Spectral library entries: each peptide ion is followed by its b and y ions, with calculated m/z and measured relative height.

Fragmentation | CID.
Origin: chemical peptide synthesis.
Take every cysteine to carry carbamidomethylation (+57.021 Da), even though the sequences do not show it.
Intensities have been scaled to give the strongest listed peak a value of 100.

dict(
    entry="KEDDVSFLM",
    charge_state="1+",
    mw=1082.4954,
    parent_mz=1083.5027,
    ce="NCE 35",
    peaks=[
    (955.408, 2, "y8"),
    (934.452, 100, "b8"),
    (826.365, 1, "y7"),
    (821.368, 36, "b7"),
    (711.338, 1, "y6"),
    (674.299, 7, "b6"),
    (596.311, 1, "y5"),
    (587.267, 14, "b5"),
    (497.243, 1, "y4"),
    (488.199, 8, "b4"),
    (410.211, 1, "y3"),
    (373.172, 3, "b3")
]
)

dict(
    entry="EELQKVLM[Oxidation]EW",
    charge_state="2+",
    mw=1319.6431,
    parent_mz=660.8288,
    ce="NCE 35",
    peaks=[
    (1191.608, 1, "y9"),
    (1116.561, 38, "b9"),
    (1062.565, 21, "y8"),
    (987.518, 49, "b8"),
    (949.481, 27, "y7"),
    (840.483, 57, "b7"),
    (821.423, 85, "y6"),
    (727.398, 26, "b6"),
    (693.328, 50, "y5"),
    (628.330, 50, "b5"),
    (596.308, 4, "y9++"),
    (594.259, 51, "y4"),
    (558.784, 27, "b9++"),
    (531.786, 37, "y8++"),
    (500.235, 16, "b4"),
    (494.263, 3, "b8++"),
    (481.175, 100, "y3"),
    (475.244, 8, "y7++"),
    (411.215, 2, "y6++"),
    (372.177, 9, "b3"),
    (364.203, 1, "b6++"),
    (334.140, 28, "y2"),
    (259.092, 16, "b2"),
    (205.097, 17, "y1")
]
)

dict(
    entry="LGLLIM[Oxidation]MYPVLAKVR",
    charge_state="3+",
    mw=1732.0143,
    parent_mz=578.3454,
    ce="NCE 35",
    peaks=[
    (1331.747, 1, "b12"),
    (1260.709, 1, "b11"),
    (1223.664, 1, "y10"),
    (1147.625, 1, "b10"),
    (1076.629, 1, "y9"),
    (1048.557, 1, "b9"),
    (951.504, 3, "b8"),
    (945.588, 2, "y8"),
    (810.472, 31, "y14++"),
    (788.441, 4, "b7"),
    (782.525, 22, "y7"),
    (781.962, 7, "y13++"),
    (779.959, 1, "b14++"),
    (725.420, 64, "y12++"),
    (685.472, 1, "y6"),
    (668.878, 100, "y11++"),
    (657.400, 3, "b6"),
    (612.336, 38, "y10++"),
    (586.404, 4, "y5"),
    (538.818, 12, "y9++"),
    (510.365, 7, "b5"),
    (473.319, 12, "y4"),
    (473.298, 12, "y8++"),
    (402.282, 2, "y3"),
    (397.281, 11, "b4"),
    (391.766, 8, "y7++"),
    (343.240, 1, "y6++"),
    (293.705, 1, "y5++"),
    (284.197, 13, "b3"),
    (274.187, 2, "y2"),
    (237.163, 1, "y4++"),
    (175.119, 1, "y1"),
    (171.113, 1, "b2")
]
)

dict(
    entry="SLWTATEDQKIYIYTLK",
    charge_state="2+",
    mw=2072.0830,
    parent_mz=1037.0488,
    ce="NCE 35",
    peaks=[
    (1926.985, 5, "b16"),
    (1872.974, 3, "y15"),
    (1813.901, 10, "b15"),
    (1712.853, 14, "b14"),
    (1686.895, 15, "y14"),
    (1585.847, 24, "y13"),
    (1549.790, 35, "b13"),
    (1514.810, 61, "y12"),
    (1436.706, 33, "b12"),
    (1413.762, 41, "y11"),
    (1284.720, 59, "y10"),
    (1273.642, 46, "b11"),
    (1169.693, 53, "y9"),
    (1160.558, 9, "b10"),
    (1041.634, 4, "y8"),
    (993.533, 10, "y16++"),
    (963.996, 6, "b16++"),
    (936.991, 100, "y15++"),
    (913.539, 39, "y7"),
    (907.454, 8, "b15++"),
    (904.405, 13, "b8"),
    (856.930, 1, "b14++"),
    (843.951, 58, "y14++"),
    (800.455, 60, "y6"),
    (793.427, 19, "y13++"),
    (789.378, 7, "b7"),
    (775.398, 8, "b13++"),
    (757.909, 13, "y12++"),
    (718.856, 7, "b12++"),
    (707.385, 3, "y11++"),
    (660.335, 7, "b6"),
    (637.392, 22, "y5"),
    (637.325, 22, "b11++"),
    (585.350, 3, "y9++"),
    (580.783, 3, "b10++"),
    (559.287, 6, "b5"),
    (524.308, 40, "y4"),
    (521.321, 1, "y8++"),
    (488.250, 8, "b4"),
    (387.203, 5, "b3"),
    (361.245, 16, "y3")
]
)

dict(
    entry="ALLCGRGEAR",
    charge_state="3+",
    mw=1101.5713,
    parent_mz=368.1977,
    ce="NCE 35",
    peaks=[
    (671.366, 1, "b6"),
    (645.343, 1, "y6"),
    (588.321, 1, "y5"),
    (516.274, 4, "y9++"),
    (464.737, 1, "b9++"),
    (459.732, 100, "y8++"),
    (458.243, 1, "b4"),
    (432.220, 1, "y4"),
    (429.219, 1, "b8++"),
    (403.190, 14, "y7++"),
    (375.199, 1, "y3"),
    (336.187, 2, "b6++"),
    (323.175, 2, "y6++"),
    (298.213, 2, "b3"),
    (294.664, 1, "y5++"),
    (246.156, 2, "y2"),
    (188.103, 1, "y3++"),
    (185.128, 17, "b2"),
    (175.119, 1, "y1")
]
)

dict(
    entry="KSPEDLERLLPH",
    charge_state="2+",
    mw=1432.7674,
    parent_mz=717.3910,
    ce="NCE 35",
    peaks=[
    (1305.680, 5, "y11"),
    (1278.705, 8, "b11"),
    (1218.648, 19, "y10"),
    (1181.652, 100, "b10"),
    (1121.595, 2, "y9"),
    (1068.568, 6, "b9"),
    (992.552, 9, "y8"),
    (955.484, 9, "b8"),
    (877.525, 22, "y7"),
    (799.383, 8, "b7"),
    (764.441, 5, "y6"),
    (670.341, 4, "b6"),
    (653.344, 42, "y11++"),
    (639.856, 15, "b11++"),
    (635.399, 13, "y5"),
    (609.828, 96, "y10++"),
    (591.330, 19, "b10++"),
    (561.301, 4, "y9++"),
    (557.257, 12, "b5"),
    (479.298, 3, "y4"),
    (478.246, 1, "b8++"),
    (442.230, 3, "b4"),
    (439.266, 4, "y7++"),
    (400.195, 1, "b7++"),
    (366.214, 4, "y3"),
    (313.187, 1, "b3"),
    (253.130, 44, "y2"),
    (216.134, 1, "b2")
]
)